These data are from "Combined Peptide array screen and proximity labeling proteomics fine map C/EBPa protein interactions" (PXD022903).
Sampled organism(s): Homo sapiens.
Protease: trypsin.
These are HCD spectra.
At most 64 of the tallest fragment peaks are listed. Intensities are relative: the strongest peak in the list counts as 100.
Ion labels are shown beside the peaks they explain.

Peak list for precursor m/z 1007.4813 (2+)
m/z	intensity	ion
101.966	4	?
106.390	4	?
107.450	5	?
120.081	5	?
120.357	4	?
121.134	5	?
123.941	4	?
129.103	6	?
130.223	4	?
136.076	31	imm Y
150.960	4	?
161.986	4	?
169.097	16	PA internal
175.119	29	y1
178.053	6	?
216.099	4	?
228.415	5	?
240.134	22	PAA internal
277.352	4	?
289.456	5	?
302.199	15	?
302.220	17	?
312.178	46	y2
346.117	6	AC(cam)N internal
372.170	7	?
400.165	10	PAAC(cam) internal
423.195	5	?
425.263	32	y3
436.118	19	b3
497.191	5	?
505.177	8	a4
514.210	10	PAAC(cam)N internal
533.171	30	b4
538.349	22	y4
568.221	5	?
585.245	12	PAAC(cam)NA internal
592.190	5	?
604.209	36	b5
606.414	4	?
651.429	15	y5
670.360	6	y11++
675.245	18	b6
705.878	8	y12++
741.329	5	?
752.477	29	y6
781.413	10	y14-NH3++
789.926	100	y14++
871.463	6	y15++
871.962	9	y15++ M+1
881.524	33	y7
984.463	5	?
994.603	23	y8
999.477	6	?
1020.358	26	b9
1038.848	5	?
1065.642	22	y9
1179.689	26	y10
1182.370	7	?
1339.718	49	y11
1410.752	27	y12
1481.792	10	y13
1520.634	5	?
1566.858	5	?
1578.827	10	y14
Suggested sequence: C(pyrocam)EYPAAC(cam)NALETLLIHR [likely, 75%]
Precursor neutral mass: 2012.948 Da